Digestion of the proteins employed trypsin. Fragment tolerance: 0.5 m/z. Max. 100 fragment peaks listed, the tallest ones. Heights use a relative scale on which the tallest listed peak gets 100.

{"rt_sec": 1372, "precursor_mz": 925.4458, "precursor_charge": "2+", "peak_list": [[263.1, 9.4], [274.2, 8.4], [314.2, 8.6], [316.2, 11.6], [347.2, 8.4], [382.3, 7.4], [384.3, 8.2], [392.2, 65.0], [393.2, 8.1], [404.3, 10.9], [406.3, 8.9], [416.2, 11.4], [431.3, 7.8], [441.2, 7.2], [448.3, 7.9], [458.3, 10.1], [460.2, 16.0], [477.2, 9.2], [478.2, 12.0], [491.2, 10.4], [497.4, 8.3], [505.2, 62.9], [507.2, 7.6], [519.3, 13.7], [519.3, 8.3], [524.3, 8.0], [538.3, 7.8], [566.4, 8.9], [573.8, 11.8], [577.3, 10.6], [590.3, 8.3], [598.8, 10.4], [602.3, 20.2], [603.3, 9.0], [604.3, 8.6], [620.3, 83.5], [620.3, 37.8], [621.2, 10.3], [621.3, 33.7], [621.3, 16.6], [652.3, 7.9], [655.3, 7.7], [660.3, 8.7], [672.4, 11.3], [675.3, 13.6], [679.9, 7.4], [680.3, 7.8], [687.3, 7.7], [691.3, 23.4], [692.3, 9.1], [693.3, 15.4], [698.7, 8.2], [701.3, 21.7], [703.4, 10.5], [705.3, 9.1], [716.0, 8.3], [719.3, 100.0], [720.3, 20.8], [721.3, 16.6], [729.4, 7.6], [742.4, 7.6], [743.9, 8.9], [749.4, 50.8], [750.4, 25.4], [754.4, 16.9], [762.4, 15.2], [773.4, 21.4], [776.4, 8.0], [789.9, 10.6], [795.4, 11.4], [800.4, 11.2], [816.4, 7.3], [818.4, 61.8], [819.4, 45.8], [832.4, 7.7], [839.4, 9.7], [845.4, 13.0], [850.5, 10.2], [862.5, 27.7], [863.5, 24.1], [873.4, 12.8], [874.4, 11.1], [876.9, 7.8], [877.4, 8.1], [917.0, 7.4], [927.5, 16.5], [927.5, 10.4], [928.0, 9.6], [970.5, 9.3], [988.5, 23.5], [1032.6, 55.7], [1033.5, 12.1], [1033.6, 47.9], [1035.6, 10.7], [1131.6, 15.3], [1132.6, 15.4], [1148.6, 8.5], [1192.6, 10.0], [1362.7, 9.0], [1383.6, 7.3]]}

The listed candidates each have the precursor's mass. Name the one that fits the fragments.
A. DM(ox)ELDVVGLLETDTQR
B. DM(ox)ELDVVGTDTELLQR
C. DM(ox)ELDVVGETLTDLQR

Option: A; peptide: DM(ox)ELDVVGLLETDTQR.

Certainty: 99%
Peak labels: 404.3 [y3+], 519.3 [y4+], 620.3 [y5+], 749.4 [y6+], 862.5 [y7+], 1032.6 [y9+], 1131.6 [y10+], 566.4 [y10++], 263.1 [b2+], 392.2 [b3+], 505.2 [b4+], 719.3 [b6+], 818.4 [b7+], 988.5 [b9+], 845.4 [y7-NH3+], 602.3 [b5-H2O+], 701.3 [b6-H2O+], 800.4 [b7-H2O+], 970.5 [b9-H2O+], 477.2 [a4+], 691.3 [a6+], 393.2 [b3+ isotope], 603.3 [b5-H2O+ isotope], 621.2 [y5+ isotope], 720.3 [b6+ isotope], 750.4 [y6+ isotope], 1033.5 [y9+ isotope]